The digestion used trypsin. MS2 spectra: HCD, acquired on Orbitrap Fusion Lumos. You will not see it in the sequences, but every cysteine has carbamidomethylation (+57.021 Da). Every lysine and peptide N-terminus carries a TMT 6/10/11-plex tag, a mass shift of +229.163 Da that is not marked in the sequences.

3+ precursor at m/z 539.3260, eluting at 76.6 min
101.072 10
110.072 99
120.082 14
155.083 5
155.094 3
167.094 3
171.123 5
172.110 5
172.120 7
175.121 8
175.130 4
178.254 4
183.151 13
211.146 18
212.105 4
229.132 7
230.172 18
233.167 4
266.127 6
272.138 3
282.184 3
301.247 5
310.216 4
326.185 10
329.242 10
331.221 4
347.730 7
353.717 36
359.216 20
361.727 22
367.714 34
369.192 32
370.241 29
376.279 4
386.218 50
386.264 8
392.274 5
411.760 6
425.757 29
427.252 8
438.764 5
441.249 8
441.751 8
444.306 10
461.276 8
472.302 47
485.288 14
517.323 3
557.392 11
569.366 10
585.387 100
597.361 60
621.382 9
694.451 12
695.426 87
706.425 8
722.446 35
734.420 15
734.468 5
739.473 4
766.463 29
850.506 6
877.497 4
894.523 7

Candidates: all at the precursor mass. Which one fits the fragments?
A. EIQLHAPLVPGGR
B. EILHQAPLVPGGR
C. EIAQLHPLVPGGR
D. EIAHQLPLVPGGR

B, sequence EILHQAPLVPGGR. Ion types: b and y; matched: 10 for A, 14 for B, 7 for C and 7 for D.

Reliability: 99%
Fragment annotation: 175.121 (y1 +R), 386.218 (y4 +PGG), 485.288 (y5 +V), 695.426 (y7 +PL), 766.463 (y8 +A), 894.523 (y9 +Q), 359.216 (b1 +E), 472.302 (b2 +I), 585.387 (b3 +L), 722.446 (b4 +H), 361.727 (b4 2+), 850.506 (b5 +Q), 425.757 (b5 2+), 461.276 (b6 2+ +A), 272.138 (y3-NH3), 369.192 (y4-NH3), 877.497 (y9-NH3), 331.221 (a1), 444.306 (a2), 557.392 (a3), 694.451 (a4), 155.083 (PG internal), 183.151 (PL-CO internal), 211.146 (PL internal), 212.105 (PGG internal), 266.127 (HQ internal), 282.184 (APL internal), 310.216 (PLV internal), 101.072 (Imm-Q), 110.072 (Imm-H), 230.172 (cleaved tag)